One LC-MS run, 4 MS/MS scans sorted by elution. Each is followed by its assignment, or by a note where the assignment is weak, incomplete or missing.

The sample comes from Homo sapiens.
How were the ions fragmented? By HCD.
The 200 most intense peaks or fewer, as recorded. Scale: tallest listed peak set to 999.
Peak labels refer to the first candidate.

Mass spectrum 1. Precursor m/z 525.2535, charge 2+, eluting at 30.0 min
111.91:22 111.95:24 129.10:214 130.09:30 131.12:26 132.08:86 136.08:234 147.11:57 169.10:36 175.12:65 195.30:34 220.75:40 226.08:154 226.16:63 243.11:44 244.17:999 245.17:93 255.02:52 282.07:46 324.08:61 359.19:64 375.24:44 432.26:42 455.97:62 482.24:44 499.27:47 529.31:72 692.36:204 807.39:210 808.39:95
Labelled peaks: 147.11 (y1 +K) | 244.17 (y2 +P) | 359.19 (y3 +D) | 529.31 (y5 +GL) | 692.36 (y6 +Y) | 807.39 (y7 +D) | 243.11 (b2 +NQ) | 129.10 (y1-H2O) | 130.09 (y1-NH3) | 226.16 (y2-H2O) | 226.08 (b2-NH3) | 136.08 (immonium Y) | 245.17 (y2 isotope) | 808.39 (y7 isotope)
Rank 1: NQDYGLDPK (firm)
Formula: C45H68N12O17; Bonds covered: 6 of 8

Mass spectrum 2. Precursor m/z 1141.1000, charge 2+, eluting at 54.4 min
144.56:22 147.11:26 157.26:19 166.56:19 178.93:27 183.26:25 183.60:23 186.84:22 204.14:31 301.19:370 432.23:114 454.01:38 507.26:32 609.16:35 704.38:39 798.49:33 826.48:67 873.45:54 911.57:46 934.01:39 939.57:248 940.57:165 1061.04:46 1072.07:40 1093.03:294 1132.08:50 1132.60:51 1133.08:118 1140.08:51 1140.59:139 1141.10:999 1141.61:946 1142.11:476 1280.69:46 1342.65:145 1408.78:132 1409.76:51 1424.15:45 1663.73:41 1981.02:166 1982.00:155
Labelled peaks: 147.11 (y1 +K) | 204.14 (y2 +G) | 301.19 (y3 +P) | 432.23 (y4 +M) | 873.45 (y9) | 1342.65 (y13) | 826.48 (b8) | 939.57 (b9 +L) | 1981.02 (b19) | 798.49 (a8) | 911.57 (a9) | 1132.08 (p-H2O^2) | 1141.10 (p^2) | 940.57 (b9 isotope) | 1141.61 (p^2 isotope) | 1142.11 (p^2 2nd isotope)
Rank 1: RSGLGELILPENEPGSSIMPGK (good)
Formula: C98H165N27O33S; Bonds covered: 7 of 21

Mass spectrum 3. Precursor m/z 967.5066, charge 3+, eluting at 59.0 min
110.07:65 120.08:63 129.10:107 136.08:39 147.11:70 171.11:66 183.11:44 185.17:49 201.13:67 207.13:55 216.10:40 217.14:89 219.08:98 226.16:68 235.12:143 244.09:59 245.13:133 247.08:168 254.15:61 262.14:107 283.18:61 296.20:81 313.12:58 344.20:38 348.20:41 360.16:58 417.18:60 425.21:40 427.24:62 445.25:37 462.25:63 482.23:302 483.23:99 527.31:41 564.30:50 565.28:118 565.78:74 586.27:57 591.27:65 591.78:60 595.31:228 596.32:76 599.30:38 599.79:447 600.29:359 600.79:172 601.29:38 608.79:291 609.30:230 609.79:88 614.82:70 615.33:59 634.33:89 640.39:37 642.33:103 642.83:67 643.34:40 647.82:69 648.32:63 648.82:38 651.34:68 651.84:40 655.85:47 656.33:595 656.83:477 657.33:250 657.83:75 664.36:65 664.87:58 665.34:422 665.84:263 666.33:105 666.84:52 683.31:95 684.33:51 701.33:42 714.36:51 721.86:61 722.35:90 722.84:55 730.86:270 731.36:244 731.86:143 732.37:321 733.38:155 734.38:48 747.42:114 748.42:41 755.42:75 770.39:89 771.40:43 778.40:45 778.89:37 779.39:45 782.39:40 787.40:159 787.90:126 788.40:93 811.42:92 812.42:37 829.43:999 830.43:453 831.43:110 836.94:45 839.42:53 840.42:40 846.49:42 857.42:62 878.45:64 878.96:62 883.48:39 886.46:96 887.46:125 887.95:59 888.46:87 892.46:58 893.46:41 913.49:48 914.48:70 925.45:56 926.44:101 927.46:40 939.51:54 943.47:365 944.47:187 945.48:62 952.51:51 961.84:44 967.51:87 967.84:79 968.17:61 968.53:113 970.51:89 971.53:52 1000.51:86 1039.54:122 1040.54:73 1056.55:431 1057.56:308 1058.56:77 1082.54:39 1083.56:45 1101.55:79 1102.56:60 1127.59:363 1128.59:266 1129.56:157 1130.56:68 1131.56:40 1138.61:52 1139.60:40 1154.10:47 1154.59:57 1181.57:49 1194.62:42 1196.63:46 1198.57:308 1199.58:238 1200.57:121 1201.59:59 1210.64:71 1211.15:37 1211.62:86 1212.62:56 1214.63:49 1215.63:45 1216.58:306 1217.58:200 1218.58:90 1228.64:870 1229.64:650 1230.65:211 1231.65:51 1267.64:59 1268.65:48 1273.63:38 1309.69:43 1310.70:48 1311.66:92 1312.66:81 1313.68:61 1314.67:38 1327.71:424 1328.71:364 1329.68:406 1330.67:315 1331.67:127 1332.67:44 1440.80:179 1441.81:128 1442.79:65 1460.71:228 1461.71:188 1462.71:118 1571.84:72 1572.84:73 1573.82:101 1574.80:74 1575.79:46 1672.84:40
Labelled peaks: 147.11 (y1 +K) | 262.14 (y2 +D) | 425.21 (y3 +Y) | 482.23 (y4 +G) | 595.31 (y5 +I) | 732.37 (y6 +H) | 829.43 (y7 +P) | 943.47 (y8 +N) | 1056.55 (y9 +L) | 1127.59 (y10 +A) | 564.30 (y10^2) | 1228.64 (y11 +T) | 614.82 (y11^2) | 1327.71 (y12 +V) | 664.36 (y12^2) | 1440.80 (y13 +L) | 1571.84 (y14 +M) | 1000.51 (b8) | 1129.56 (b9 +E) | 565.28 (b9^2) | 1216.58 (b10 +S) | 608.79 (b10^2) | 1329.68 (b11 +L) | 665.34 (b11^2) | 1460.71 (b12 +M) | 730.86 (b12^2) | 1573.82 (b13 +L) | 787.40 (b13^2) | 836.94 (b14^2 +V) | 887.46 (b15^2 +T) | 129.10 (y1-H2O) | 714.36 (y6-H2O) | 811.42 (y7-H2O) | 925.45 (y8-H2O) | 926.44 (y8-NH3) | 1039.54 (y9-NH3) | 1210.64 (y11-H2O) | 1211.62 (y11-NH3) | 1309.69 (y12-H2O) | 1310.70 (y12-NH3) | 655.85 (y12-NH3^2) | 599.79 (b10-H2O^2) | 1311.66 (b11-H2O) | 656.33 (b11-H2O^2) | 721.86 (b12-H2O^2) | 722.35 (b12-NH3^2) | 778.40 (b13-H2O^2) | 878.45 (b15-H2O^2) | 914.48 (b16-NH3^2) | 970.51 (b17-H2O^2) | 961.84 (p-NH3^3) | 967.51 (p^3) | 171.11 (int IG) | 183.11 (int SL-H2O) | 201.13 (int SL) | 207.13 (int PH-CO) | 216.10 (int NE-CO) | 217.14 (int LM-CO) | 235.12 (int PH) | 244.09 (int NE) | 245.13 (int LM) | 344.20 (int MLV) | 348.20 (int PHI) | 445.25 (int SLML) | 462.25 (int LNPH) | 683.31 (int PHIGYD) | 110.07 (immonium H) | 136.08 (immonium Y) | 483.23 (y4 isotope) | 565.78 (b9^2 isotope) | 596.32 (y5 isotope) | 600.29 (b10-H2O^2 isotope) | 600.79 (b10-H2O^2 2nd isotope) | 601.29 (b10-H2O^2 3rd isotope) | 609.30 (b10^2 isotope) | 609.79 (b10^2 2nd isotope) | 615.33 (y11^2 isotope) | 656.83 (b11-H2O^2 isotope) | 657.33 (b11-H2O^2 2nd isotope) | 657.83 (b11-H2O^2 3rd isotope) | 664.87 (y12^2 isotope) | 665.84 (b11^2 isotope) | 666.33 (b11^2 2nd isotope) | 666.84 (b11^2 3rd isotope) | 731.36 (b12^2 isotope) | 731.86 (b12^2 2nd isotope) | 733.38 (y6 isotope) | 734.38 (y6 2nd isotope) | 787.90 (b13^2 isotope) | 788.40 (b13^2 2nd isotope) | 812.42 (y7-H2O isotope) | 830.43 (y7 isotope) | 831.43 (y7 2nd isotope) | 878.96 (b15-H2O^2 isotope) | 944.47 (y8 isotope) | 945.48 (y8 2nd isotope) | 967.84 (p^3 isotope) | 968.17 (p^3 2nd isotope) | 1040.54 (y9-NH3 isotope) | 1057.56 (y9 isotope) | 1058.56 (y9 2nd isotope) | 1128.59 (y10 isotope) | 1130.56 (b9 isotope) | 1131.56 (b9 2nd isotope) | 1212.62 (y11-NH3 isotope) | 1217.58 (b10 isotope) | 1229.64 (y11 isotope) | 1230.65 (y11 2nd isotope) | 1231.65 (y11 3rd isotope) | 1312.66 (b11-H2O isotope) | 1328.71 (y12 isotope) | 1441.81 (y13 isotope) | 1461.71 (b12 isotope) | 1462.71 (b12 2nd isotope) | 1572.84 (y14 isotope)
Rank 1: ERIN(deam)KLMNESLMLVTALNPHIGYDK (tentative) / ERINKLMN(deam)ESLMLVTALNPHIGYDK (tentative)

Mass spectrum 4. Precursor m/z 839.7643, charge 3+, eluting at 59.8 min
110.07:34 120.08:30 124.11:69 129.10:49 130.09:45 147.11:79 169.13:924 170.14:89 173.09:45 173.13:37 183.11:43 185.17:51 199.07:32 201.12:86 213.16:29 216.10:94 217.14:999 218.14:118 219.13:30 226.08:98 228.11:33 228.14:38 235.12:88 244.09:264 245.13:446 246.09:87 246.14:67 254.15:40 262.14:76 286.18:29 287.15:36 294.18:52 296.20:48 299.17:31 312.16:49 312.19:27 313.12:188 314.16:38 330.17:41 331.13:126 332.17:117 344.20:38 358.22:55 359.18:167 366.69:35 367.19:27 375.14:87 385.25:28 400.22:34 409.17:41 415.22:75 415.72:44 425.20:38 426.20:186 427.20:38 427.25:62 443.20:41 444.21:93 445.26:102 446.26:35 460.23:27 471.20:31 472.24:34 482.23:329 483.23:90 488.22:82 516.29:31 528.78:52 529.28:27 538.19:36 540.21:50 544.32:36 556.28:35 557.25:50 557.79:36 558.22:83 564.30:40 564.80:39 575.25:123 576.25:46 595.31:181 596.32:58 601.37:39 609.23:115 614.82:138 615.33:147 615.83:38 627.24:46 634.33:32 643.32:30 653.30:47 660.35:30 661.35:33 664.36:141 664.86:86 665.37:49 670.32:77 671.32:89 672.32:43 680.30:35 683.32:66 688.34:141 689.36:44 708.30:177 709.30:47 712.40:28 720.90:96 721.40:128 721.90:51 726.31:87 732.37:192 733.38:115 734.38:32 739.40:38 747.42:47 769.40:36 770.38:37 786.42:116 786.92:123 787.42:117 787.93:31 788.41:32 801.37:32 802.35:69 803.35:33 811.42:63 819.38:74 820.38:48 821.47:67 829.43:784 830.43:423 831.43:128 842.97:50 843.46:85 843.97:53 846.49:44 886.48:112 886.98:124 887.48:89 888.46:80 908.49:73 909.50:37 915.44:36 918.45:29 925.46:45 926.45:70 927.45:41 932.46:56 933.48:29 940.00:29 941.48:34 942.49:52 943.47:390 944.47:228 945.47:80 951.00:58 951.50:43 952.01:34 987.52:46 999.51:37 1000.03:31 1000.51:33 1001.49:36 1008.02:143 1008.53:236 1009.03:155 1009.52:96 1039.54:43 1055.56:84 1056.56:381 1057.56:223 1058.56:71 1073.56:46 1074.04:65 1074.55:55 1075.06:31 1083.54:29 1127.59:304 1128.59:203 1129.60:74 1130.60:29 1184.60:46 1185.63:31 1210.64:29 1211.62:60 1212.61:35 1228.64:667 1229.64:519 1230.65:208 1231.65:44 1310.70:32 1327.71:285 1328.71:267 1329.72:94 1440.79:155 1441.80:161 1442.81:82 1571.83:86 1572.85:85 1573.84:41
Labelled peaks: 147.11 (y1 +K) | 262.14 (y2 +D) | 425.20 (y3 +Y) | 482.23 (y4 +G) | 595.31 (y5 +I) | 732.37 (y6 +H) | 366.69 (y6^2) | 829.43 (y7 +P) | 415.22 (y7^2) | 943.47 (y8 +N) | 472.24 (y8^2) | 1056.56 (y9 +L) | 528.78 (y9^2) | 1127.59 (y10 +A) | 564.30 (y10^2) | 1228.64 (y11 +T) | 614.82 (y11^2) | 1327.71 (y12 +V) | 664.36 (y12^2) | 1440.79 (y13 +L) | 720.90 (y13^2) | 1571.83 (y14 +M) | 786.42 (y14^2) | 842.97 (y15^2 +L) | 886.48 (y16^2 +S) | 951.00 (y17^2 +E) | 1008.02 (y18^2 +N) | 129.10 (y1-H2O) | 130.09 (y1-NH3) | 811.42 (y7-H2O) | 925.46 (y8-H2O) | 926.45 (y8-NH3) | 1210.64 (y11-H2O) | 1211.62 (y11-NH3) | 942.49 (y17-NH3^2) | 999.51 (y18-NH3^2) | 173.09 (int TA) | 173.13 (int SL-CO) | 183.11 (int SL-H2O) | 185.17 (int LV-CO) | 201.12 (int SL) | 213.16 (int LV) | 216.10 (int NE-CO) | 217.14 (int LM-CO) | 226.08 (int NE-H2O) | 228.14 (int LN) | 235.12 (int PH) | 244.09 (int NE) | 245.13 (int LM) | 286.18 (int TAL) | 299.17 (int ALN) | 312.16 (int ESL-H2O) | 313.12 (int NES-H2O) | 314.16 (int SLM-H2O) | 330.17 (int ESL) | 331.13 (int NES) | 332.17 (int SLM) | 344.20 (int MLV) | 358.22 (int LML) | 385.25 (int LVTA) | 400.22 (int TALN) | 444.21 (int NESL) | 683.32 (int PHIGYD) | 110.07 (immonium H) | 218.14 (int LM-CO isotope) | 246.14 (int LM isotope) | 367.19 (y6^2 isotope) | 415.72 (y7^2 isotope) | 483.23 (y4 isotope) | 564.80 (y10^2 isotope) | 596.32 (y5 isotope) | 615.33 (y11^2 isotope) | 615.83 (y11^2 2nd isotope) | 664.86 (y12^2 isotope) | 665.37 (y12^2 2nd isotope) | 721.40 (y13^2 isotope) | 721.90 (y13^2 2nd isotope) | 733.38 (y6 isotope) | 734.38 (y6 2nd isotope) | 786.92 (y14^2 isotope) | 830.43 (y7 isotope) | 831.43 (y7 2nd isotope) | 843.46 (y15^2 isotope) | 843.97 (y15^2 2nd isotope) | 886.98 (y16^2 isotope) | 887.48 (y16^2 2nd isotope) | 927.45 (y8-NH3 isotope) | 944.47 (y8 isotope) | 945.47 (y8 2nd isotope) | 951.50 (y17^2 isotope) | 1008.53 (y18^2 isotope) | 1009.03 (y18^2 2nd isotope) | 1009.52 (y18^2 3rd isotope) | 1057.56 (y9 isotope) | 1058.56 (y9 2nd isotope) | 1128.59 (y10 isotope) | 1129.60 (y10 2nd isotope) | 1130.60 (y10 3rd isotope) | 1229.64 (y11 isotope) | 1230.65 (y11 2nd isotope) | 1231.65 (y11 3rd isotope) | 1328.71 (y12 isotope) | 1329.72 (y12 2nd isotope) | 1441.80 (y13 isotope) | 1442.81 (y13 2nd isotope) | 1572.85 (y14 isotope) | 1573.84 (y14 2nd isotope)
Rank 1: NKLM(ox)NESLMLVTALNPHIGYDK (good)
Formula: C110H181N29O34S2; Bonds covered: 18 of 21